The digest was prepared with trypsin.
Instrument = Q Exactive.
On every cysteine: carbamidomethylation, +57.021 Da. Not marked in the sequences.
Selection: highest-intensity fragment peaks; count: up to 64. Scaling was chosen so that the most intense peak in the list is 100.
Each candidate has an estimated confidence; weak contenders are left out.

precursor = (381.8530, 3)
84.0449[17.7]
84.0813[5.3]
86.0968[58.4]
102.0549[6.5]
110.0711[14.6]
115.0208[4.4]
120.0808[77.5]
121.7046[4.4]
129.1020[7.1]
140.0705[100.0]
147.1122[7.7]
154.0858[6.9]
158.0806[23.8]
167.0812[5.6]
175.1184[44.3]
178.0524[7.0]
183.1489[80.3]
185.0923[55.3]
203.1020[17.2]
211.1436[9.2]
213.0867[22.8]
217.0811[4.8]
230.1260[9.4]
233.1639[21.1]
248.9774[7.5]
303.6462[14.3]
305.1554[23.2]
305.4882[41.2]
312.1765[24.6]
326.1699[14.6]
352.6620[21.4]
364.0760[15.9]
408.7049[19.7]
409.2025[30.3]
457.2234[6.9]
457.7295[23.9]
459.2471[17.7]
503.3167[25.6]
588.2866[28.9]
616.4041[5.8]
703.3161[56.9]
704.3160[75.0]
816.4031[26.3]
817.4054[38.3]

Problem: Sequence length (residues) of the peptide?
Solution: The peptide has 9 residues.

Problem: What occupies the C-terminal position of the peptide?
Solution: R, that is, arginine.

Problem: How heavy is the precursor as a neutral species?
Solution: It comes to 1142.537 Da, via (m/z − 1.00728) × 3.

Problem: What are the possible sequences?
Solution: ETPLDEFHR [99%]

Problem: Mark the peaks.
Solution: 84.04 = immonium E-H2O, 86.10 = immonium L/I, 102.05 = a1, 110.07 = immonium H, 120.08 = immonium F, 175.12 = y1, 203.10 = a2, 213.09 = b2-H2O, 230.13 = y3²⁺, 305.16 = y7³⁺, 312.18 = y2, 326.17 = internal PLD, 408.70 = y6²⁺, 457.22 = y7²⁺, 459.25 = y3, 588.29 = y4, 703.32 = y5, 816.40 = y6